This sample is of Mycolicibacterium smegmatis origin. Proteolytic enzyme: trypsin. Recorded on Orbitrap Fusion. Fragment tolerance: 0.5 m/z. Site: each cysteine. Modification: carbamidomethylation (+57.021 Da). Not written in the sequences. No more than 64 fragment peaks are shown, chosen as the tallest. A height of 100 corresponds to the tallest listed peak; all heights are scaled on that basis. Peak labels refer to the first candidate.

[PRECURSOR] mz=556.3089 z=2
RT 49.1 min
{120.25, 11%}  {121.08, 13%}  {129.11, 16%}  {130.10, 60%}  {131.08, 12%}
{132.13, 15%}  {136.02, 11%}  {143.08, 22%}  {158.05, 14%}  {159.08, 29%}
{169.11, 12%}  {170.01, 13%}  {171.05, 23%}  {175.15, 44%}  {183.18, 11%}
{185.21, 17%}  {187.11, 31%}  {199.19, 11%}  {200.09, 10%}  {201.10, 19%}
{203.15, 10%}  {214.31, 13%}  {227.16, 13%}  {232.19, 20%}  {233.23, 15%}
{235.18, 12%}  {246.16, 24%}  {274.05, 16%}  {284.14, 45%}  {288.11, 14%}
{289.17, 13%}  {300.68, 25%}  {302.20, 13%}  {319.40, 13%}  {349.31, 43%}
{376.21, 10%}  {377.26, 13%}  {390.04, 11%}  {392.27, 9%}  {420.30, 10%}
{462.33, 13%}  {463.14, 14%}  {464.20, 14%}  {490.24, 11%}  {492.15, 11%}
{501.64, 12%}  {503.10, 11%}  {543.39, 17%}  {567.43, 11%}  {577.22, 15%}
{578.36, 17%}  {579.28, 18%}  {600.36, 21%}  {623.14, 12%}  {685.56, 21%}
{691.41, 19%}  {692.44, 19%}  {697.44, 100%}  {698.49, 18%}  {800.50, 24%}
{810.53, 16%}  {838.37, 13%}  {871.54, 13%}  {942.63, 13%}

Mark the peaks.
y1+ +R at 175.15, y2+ +A at 246.16, y6+ at 600.36, y6++ at 300.68, y7+ +P at 697.44, y7++ at 349.31, y8+ +L at 810.53, b2+ +DS at 203.15, b3+ +V at 302.20, b3-H2O+ at 284.14, y7+ isotope at 698.49

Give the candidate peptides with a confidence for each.
DSVLPPAVSAR
Estimated confidence: very high

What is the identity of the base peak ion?
m/z 697.44: y7+, the last 7 residues (PPAVSAR), charge 1+.

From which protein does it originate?
Transketolase (tkt, A0QWY0), residues 629 to 639.

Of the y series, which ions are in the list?
y1, y2, y6, y7 and y8.

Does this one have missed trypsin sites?
The peptide contains none.